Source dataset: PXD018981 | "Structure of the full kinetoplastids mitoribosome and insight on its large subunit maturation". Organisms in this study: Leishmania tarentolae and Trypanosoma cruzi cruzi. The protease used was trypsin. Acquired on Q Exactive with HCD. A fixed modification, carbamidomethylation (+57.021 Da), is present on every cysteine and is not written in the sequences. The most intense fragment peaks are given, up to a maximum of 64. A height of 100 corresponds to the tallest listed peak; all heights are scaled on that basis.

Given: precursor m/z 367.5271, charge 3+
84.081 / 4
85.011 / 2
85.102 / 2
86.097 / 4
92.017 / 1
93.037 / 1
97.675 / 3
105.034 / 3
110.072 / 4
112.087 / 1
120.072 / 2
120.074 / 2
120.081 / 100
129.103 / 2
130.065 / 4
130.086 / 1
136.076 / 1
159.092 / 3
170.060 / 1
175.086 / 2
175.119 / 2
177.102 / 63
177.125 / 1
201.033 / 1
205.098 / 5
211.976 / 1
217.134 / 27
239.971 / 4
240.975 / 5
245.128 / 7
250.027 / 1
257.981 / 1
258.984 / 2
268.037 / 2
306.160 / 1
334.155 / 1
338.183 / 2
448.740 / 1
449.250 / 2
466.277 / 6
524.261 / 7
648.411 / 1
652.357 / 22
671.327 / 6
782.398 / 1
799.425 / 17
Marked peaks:
- 466.277: y3 +YRK
- 652.357: y4 +W
- 799.425: y5 +F
- 448.740: y6(2+) +P
- 205.098: b2 +GF
- 129.103: y1-18
- 130.086: y1-17
- 449.250: y3-17
- 782.398: y5-17
- 177.102: a2
- 217.134: int. FP-28
- 245.128: int. FP
- 306.160: int. FW-28
- 334.155: int. FW
- 84.081: Imm-K-17
- 112.087: Imm-R-17
- 120.081: Imm-F
- 136.076: Imm-Y
- 159.092: Imm-W
Peptide call: GFPFWYRK
Certainty: 0.98
Error: -0.8 ppm
Cleavages seen: 4 of 7
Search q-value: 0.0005
Organism: Leishmania tarentolae